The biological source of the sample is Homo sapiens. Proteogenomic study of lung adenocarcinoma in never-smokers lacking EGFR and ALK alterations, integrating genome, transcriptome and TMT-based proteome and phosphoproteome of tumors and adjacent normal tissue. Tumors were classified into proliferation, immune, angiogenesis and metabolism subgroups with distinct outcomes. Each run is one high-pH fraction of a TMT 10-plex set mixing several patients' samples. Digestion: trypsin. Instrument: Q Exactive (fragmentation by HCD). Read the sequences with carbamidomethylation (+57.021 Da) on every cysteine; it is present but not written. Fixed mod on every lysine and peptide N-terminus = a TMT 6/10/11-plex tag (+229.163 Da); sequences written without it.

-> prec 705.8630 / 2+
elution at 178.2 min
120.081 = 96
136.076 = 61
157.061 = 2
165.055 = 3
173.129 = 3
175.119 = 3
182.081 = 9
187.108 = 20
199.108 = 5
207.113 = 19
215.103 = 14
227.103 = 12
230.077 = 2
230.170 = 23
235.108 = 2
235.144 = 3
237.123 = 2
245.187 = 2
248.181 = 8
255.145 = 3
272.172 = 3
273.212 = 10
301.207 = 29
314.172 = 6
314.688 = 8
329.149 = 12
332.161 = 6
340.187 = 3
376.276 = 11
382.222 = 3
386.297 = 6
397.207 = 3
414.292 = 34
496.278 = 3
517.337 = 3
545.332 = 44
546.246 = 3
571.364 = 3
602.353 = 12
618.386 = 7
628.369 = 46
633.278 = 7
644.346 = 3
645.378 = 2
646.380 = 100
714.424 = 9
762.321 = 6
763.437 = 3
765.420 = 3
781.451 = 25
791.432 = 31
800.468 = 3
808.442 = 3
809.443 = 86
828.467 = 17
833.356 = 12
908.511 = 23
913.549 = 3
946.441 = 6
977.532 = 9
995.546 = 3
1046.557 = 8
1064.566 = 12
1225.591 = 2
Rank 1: AIMTYVSSFY
Confidence: firm
Modified residues: only the fixed ones; Elemental formula: C64[13C]4H100N11[15N]O18S; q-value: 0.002; Precursor neutral mass: 1409.711 Da
Interpreted peaks: 120.081: Imm-F | 136.076: Imm-Y | 182.081: y1 | 187.108: int(VS) | 207.113: int(SF-CO) | 230.170: whole tag | 235.108: int(SF) | 273.212: a1 | 301.207: b1 | 329.149: y2 | 386.297: a2 | 414.292: b2 | 517.337: a3 | 545.332: b3 | 618.386: a4 | 628.369: b4-H2O | 646.380: b4 | 781.451: a5 | 791.432: b5-H2O | 809.443: b5 | 908.511: b6 | 977.532: b7-H2O | 995.546: b7 | 1064.566: b8-H2O